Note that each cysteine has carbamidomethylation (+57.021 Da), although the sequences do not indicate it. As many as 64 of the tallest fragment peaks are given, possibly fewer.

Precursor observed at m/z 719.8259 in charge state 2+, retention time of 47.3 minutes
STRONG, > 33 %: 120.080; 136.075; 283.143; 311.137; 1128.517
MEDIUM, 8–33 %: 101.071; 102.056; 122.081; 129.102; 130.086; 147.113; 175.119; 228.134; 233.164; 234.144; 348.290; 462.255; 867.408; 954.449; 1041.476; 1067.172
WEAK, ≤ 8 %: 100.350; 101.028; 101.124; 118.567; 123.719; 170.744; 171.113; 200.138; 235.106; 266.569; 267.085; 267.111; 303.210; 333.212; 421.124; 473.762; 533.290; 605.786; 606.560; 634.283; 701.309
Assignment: YFSSSGNYAEVSK [99%]
Formula: C64H91N15O23; Monoisotopic mass: 1437.6412 Da; Bonds covered: 9 of 12; Observed mass: 1437.637 Da; Stretches of unproven order: Y1-F2, G6-Y8
Interpreted peaks:
- immonium E, 102.056
- immonium F, 120.080
- y1-H2O, 129.102
- y1-NH3, 130.086
- immonium Y, 136.075
- y1, 147.113
- y2, 234.144
- int. FS, 235.106
- a2, 283.143
- b2, 311.137
- y3, 333.212
- y4, 462.255
- y5, 533.290
- y8, 867.408
- y9, 954.449
- y10, 1041.476
- y11, 1128.517

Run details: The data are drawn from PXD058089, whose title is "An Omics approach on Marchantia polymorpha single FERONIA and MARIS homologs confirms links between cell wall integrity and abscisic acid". Organism: Marchantia polymorpha. Sample conditions: run type: fraction series; material: thallus with rhizoids; pooled conditions: Tak-1, Tak-2, Mpfer-1, Mpmri-1; extract: strong cation exchange fractionation; fraction: SCX fraction 6. Protease for the digest: trypsin. Instrument used: Q Exactive Plus. Fragmentation used: HCD.